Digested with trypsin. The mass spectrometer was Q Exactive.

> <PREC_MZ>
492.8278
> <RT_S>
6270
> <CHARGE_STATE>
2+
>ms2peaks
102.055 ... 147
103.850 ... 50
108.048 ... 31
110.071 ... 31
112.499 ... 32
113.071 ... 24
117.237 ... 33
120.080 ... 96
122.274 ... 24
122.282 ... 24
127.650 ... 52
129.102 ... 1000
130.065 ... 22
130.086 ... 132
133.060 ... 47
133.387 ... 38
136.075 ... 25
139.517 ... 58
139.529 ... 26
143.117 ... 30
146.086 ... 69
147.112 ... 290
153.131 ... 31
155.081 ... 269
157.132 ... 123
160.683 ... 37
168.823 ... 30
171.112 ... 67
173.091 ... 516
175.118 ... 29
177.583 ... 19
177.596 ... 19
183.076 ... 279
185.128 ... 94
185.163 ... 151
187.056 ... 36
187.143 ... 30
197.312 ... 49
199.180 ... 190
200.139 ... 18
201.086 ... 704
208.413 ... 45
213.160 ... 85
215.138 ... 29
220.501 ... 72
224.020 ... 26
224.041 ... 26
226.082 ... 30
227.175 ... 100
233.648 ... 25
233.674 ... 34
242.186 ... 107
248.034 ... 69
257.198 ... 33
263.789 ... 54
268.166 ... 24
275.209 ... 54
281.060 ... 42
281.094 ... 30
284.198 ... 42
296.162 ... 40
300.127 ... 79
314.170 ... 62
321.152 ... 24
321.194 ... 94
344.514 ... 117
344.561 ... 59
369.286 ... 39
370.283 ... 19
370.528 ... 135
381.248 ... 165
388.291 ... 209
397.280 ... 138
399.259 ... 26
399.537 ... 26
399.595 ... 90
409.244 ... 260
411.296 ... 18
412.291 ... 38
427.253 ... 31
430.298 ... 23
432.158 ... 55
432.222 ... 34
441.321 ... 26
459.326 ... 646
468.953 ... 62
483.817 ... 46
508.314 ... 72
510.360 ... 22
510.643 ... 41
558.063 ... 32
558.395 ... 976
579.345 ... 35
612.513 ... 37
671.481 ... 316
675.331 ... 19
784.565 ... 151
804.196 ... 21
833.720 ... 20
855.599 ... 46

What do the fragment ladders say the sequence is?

Since the precursor at m/z 492.8278 has charge 2+, its neutral mass is 983.641 Da.

y ladder from the C-terminus, baseline water + proton = 19.018:
y1 147.112: +128.094 = K
y2 275.209: +128.097 = K
y3 388.291: +113.082 = L/I
y4 459.326: +71.035 = A
y5 558.395: +99.069 = V
y6 671.481: +113.086 = L/I
y7 784.565: +113.084 = L/I
y8 855.599: +71.034 = A
MH+ minus the last y ion: 129.05 = E

b series, read from the N-terminus, beginning at a proton (1.007):
b2 201.086: +200.079 = tentatively A + E, or C + P, order unknown
b3 314.170: +113.084 = L/I
b4 427.253: +113.083 = L/I

It matches EALLVALKK, which is 983.638 Da by calculation. The ladders do not distinguish L from I.

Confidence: 99%
Assignments:
102.055  a1
129.102  y1-H2O
130.086  y1-NH3
143.117  int VA-CO
147.112  y1
157.132  int AL-CO
171.112  int VA
173.091  a2
183.076  b2-H2O
185.128  int AL
185.163  int LV-CO
199.180  int LL-CO
201.086  b2
213.160  int LV
227.175  int LL
242.186  int LK
257.198  y2-H2O
275.209  y2
284.198  int LVA
296.162  b3-H2O
314.170  b3
388.291  y3
397.280  int ALLV
399.259  a4
409.244  b4-H2O
412.291  int VALK
427.253  b4
459.326  y4
483.817  p-H2O²⁺
508.314  b5-H2O
558.395  y5
579.345  b6-H2O
671.481  y6
784.565  y7
855.599  y8